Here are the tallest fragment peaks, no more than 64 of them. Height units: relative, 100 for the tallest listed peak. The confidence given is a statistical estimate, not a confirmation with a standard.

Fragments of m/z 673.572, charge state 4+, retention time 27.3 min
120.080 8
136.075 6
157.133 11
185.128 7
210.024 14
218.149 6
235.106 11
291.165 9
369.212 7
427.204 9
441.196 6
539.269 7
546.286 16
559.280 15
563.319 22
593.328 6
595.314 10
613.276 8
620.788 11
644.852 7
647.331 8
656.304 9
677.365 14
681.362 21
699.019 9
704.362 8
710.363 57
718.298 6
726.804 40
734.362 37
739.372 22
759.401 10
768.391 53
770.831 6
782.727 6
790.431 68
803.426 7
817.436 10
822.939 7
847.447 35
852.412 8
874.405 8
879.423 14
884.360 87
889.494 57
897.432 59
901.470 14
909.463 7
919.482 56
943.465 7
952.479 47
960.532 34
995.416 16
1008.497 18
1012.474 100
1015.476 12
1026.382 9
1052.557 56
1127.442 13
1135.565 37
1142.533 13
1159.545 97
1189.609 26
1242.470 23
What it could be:
1. GSSDESPQSGDKVEVHYVGTLLDGSK (0.90)
Chemical formula: C113H179N31O45; Calculated monoisotopic mass: 2690.2671 Da; Matched intensity: 26%; Bonds covered: 10 of 25; Precursor neutral mass: 2690.259 Da
Ion assignments: y3 +GSK (291.165); y8 (790.431); y9 +V (889.494); y10 +Y (1052.557); y11 +H (1189.609); y11++ (595.314); y12++ +V (644.852); y15++ +KVE (822.939); y18++ +SGD (952.479); y20+++ +PQ (710.363); y21+++ +S (739.372); y18-H2O++ (943.465); imm(Y) (136.075)

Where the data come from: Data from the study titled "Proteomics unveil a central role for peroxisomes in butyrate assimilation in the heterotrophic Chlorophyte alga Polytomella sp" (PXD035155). Sample origin: Polytomella sp. SAG 198.80. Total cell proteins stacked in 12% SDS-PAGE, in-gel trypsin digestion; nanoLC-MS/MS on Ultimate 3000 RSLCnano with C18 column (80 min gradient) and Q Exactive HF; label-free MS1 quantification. Conditions of this sample: strain: SAG 198.80; material: cells; medium: HBP medium with butyrate (1 gC/L); time: exponential growth phase. The digestion used trypsin. The mass spectrometer was Q Exactive HF.